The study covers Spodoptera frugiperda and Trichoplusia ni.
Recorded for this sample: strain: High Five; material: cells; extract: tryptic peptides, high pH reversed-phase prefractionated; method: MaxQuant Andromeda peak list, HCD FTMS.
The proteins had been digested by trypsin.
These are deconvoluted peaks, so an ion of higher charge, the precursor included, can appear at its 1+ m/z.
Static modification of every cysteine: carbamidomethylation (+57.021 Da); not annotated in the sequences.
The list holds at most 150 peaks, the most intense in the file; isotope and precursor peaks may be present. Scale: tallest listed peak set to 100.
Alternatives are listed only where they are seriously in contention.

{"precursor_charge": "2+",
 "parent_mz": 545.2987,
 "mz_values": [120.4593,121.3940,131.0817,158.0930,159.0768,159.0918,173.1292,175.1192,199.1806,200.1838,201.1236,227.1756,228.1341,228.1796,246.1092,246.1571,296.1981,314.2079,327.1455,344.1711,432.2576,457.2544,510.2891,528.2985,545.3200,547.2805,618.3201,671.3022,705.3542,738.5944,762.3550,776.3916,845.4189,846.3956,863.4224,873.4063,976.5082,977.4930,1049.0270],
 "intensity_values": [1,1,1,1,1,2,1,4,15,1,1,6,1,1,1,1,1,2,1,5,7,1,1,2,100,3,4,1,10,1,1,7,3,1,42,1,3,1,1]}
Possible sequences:
  LLSASADGTVR [0.99]
Mods: none
Formula: C45H80N14O17
Mass error: +0.2 ppm
Precursor neutral mass: 1088.583 Da
Order not shown by the fragments: G8-V10
Ions assigned: 131.0817 int(SA-CO), 158.0930 y1-NH3, 159.0768 int(SA), 173.1292 int(LS-CO), 175.1192 y1, 199.1806 a2, 200.1838 a2 isotope, 201.1236 int(LS), 227.1756 b2, 228.1796 b2 isotope, 246.1092 int(SAS), 296.1981 b3-H2O, 314.2079 b3, 344.1711 y7-H2O^2+, 432.2576 y4, 547.2805 y5, 618.3201 y6, 705.3542 y7, 776.3916 y8, 845.4189 y9-H2O, 846.3956 y9-NH3, 863.4224 y9, 976.5082 y10